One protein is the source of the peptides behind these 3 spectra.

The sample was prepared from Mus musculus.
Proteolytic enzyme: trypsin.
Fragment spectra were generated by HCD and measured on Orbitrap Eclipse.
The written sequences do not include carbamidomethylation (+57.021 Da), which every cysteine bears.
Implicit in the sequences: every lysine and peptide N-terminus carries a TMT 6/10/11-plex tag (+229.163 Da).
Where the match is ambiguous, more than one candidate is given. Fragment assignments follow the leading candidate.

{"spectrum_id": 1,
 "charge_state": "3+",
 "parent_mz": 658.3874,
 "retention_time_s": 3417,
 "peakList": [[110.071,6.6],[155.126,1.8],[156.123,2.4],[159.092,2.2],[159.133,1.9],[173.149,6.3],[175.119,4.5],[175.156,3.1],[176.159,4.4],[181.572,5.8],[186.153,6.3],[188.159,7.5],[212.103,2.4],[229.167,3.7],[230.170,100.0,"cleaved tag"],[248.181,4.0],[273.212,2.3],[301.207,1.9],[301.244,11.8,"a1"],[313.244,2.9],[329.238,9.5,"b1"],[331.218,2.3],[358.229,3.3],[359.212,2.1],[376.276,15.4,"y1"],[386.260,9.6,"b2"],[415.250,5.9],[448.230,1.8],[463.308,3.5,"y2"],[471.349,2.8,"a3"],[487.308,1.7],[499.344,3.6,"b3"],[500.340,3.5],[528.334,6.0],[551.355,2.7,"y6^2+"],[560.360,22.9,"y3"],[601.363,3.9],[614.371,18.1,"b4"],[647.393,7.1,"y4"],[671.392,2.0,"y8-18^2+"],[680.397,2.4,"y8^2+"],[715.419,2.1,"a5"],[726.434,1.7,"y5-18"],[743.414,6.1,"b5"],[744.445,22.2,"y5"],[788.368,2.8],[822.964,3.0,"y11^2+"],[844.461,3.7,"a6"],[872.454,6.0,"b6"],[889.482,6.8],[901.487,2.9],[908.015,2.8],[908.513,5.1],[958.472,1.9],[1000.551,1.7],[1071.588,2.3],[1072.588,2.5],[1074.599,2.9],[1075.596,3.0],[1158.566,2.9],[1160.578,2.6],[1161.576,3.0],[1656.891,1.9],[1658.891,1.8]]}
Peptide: VGLDEEKPSPSK
Est. probability: 0.99
Not ruled out: -

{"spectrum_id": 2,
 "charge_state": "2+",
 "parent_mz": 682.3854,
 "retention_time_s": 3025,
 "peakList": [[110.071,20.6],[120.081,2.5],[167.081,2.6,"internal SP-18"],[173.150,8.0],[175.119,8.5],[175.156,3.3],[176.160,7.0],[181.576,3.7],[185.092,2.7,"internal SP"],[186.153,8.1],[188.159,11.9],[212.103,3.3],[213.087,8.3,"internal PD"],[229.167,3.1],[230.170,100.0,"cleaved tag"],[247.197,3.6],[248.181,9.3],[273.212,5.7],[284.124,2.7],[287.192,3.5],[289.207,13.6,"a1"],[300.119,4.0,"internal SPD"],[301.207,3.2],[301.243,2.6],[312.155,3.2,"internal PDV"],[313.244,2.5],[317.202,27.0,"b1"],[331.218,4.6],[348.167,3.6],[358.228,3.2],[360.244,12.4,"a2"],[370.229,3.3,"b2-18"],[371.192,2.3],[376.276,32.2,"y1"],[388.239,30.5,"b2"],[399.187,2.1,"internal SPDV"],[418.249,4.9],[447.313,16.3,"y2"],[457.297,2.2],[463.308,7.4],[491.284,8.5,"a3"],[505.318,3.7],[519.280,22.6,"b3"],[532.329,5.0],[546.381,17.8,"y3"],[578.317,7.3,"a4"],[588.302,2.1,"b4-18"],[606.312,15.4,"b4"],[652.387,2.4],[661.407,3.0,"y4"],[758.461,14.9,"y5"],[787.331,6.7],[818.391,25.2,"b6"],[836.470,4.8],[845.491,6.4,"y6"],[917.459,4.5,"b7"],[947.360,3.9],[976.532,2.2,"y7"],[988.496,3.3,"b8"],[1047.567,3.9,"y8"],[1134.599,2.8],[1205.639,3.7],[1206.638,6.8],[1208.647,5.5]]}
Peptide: SAMSPDVAK
Est. probability: 0.99
Not ruled out: -

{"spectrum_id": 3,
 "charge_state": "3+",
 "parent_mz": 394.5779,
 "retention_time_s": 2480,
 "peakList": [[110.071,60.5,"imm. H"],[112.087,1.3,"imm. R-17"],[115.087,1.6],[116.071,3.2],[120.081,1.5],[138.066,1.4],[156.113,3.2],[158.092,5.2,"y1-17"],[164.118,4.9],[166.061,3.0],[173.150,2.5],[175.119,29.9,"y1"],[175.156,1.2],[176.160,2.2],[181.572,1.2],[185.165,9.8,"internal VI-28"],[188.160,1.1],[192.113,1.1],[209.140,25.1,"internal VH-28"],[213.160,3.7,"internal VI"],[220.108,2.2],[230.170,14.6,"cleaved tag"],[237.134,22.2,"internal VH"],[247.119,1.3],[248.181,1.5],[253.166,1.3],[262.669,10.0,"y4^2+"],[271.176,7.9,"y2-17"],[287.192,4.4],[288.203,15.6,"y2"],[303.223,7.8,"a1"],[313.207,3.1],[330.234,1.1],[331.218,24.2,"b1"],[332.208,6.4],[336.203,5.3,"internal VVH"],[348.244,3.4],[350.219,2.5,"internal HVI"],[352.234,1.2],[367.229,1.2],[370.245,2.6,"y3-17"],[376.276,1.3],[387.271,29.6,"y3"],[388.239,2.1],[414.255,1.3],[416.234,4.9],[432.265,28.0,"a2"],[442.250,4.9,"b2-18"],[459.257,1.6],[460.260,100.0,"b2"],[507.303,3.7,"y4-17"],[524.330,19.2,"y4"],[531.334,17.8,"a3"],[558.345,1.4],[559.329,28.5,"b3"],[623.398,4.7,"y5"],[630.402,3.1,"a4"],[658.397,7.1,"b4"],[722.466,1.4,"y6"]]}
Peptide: TEVVHVIR
Est. probability: 0.99
Not ruled out: -

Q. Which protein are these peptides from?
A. 480-kDa ankyrinG (Ank3, W6PPR4).